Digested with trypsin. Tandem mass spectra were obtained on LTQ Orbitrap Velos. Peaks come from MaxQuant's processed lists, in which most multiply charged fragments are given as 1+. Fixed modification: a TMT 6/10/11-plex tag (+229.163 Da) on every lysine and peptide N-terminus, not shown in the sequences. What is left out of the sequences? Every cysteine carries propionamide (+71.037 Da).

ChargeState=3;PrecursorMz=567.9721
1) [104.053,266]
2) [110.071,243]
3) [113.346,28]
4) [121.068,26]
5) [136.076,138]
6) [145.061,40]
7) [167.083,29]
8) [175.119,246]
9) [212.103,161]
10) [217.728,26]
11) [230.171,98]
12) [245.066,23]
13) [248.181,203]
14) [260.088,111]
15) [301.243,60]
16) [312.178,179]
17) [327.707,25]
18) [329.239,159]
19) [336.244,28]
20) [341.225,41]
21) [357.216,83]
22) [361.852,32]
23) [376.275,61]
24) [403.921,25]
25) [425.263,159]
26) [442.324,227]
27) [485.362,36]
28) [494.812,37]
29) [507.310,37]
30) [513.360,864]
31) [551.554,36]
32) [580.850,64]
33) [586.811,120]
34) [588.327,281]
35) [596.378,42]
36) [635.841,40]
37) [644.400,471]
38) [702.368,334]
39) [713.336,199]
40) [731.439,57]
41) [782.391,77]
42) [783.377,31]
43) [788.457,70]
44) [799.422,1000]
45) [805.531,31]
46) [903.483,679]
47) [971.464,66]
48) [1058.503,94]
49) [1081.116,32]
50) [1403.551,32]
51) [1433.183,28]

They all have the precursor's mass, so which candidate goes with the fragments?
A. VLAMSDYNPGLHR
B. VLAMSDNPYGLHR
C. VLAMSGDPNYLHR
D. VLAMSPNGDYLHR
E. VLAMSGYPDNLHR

C. b and y ions matched: 10 for A, 10 for B, 15 for C, 11 for D and 11 for E.

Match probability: 0.99
Ion assignments: imm M 104.053, imm H 110.071, imm Y 136.076, internal-SG 145.061, y1 175.119, internal-PN 212.103, intact tag 230.171, internal-SGD 260.088, a1 301.243, y2 312.178, b1 329.239, y3 425.263, b2 442.324, a3 485.362, b3 513.360, y4 588.327, b4 644.400, y5 702.368, b5 731.439, y6-NH3 782.391, b6 788.457, y6 799.422, b7 903.483, y8 971.464, y9 1058.503